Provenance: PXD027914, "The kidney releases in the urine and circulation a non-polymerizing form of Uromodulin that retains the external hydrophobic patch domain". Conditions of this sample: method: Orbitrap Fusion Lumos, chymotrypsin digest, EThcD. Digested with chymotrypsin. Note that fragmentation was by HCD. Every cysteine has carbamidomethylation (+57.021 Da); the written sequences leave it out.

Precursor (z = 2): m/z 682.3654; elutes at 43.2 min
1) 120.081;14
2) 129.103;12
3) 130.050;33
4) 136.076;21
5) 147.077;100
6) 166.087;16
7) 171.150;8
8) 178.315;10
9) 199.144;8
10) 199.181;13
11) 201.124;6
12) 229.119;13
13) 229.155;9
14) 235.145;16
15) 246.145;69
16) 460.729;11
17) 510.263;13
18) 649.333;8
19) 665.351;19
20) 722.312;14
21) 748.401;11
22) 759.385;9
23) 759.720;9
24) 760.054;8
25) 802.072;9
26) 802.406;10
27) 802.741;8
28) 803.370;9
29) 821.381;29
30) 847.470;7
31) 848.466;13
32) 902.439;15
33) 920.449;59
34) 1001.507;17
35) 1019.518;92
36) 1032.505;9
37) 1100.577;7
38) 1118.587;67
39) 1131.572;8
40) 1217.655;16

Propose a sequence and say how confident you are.
EAAPSHEVVVVVQ
Reliability: almost certain, 99%
Close rivals: none

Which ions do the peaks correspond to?
m/z 147.077: y1
m/z 1019.518: b10
m/z 246.145: y2
m/z 1118.587: b11
m/z 920.449: b9
m/z 130.050: y1-NH3
m/z 821.381: b8
m/z 1001.507: b10-H2O
m/z 1217.655: b12
m/z 902.439: b9-H2O
m/z 722.312: b7
m/z 229.119: y2-NH3
m/z 510.263: b10^2+
m/z 460.729: b9^2+
m/z 803.370: b8-H2O
m/z 649.333: internal PSHEVV
m/z 199.144: internal VV
m/z 171.150: internal VV-CO
m/z 1100.577: b11-H2O

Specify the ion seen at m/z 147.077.
m/z: 147.077 | Ion: y1 | Description: the last residue (Q), charge 1+